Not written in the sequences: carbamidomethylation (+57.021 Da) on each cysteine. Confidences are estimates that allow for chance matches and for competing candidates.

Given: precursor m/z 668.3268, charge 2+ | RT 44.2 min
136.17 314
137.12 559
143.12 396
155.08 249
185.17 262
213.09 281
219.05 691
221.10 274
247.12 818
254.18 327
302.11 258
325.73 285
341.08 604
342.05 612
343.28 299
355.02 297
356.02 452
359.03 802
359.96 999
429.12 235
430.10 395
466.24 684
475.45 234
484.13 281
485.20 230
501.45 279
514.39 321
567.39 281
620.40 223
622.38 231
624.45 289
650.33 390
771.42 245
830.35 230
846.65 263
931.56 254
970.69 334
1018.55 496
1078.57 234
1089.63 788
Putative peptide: FVASCGFTPDVK(+8)
Conf.: firm, 99%
Formula: C54[13C]6H90N12[15N]2O18S; Mass error: -2.2 ppm; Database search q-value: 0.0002; Protein's organism: Homo sapiens; Neutral mass: 1334.639 Da
Ion assignments:
* 155.08 = y1+
* 254.18 = y2+
* 466.24 = y4+
* 567.39 = y5+
* 771.42 = y7+
* 931.56 = y8+
* 1018.55 = y9+
* 1089.63 = y10+
* 247.12 = b2+
* 622.38 = b6+
* 137.12 = y1-H2O+
* 219.05 = a2+

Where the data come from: Sample organism: Homo sapiens. Conditions of this sample: strain: HEK293 Flp-In T-REx; material: whole cell lysate; medium: SILAC DMEM high glucose with 10% dialyzed FBS; time: 72 h after siRNA transfection; silac mix: TRABD siRNA versus non-targeting siRNA. Proteolysis: trypsin. Fragmentation: HCD; instrument: Orbitrap Ascend. Fragment tolerance: 0.5 m/z.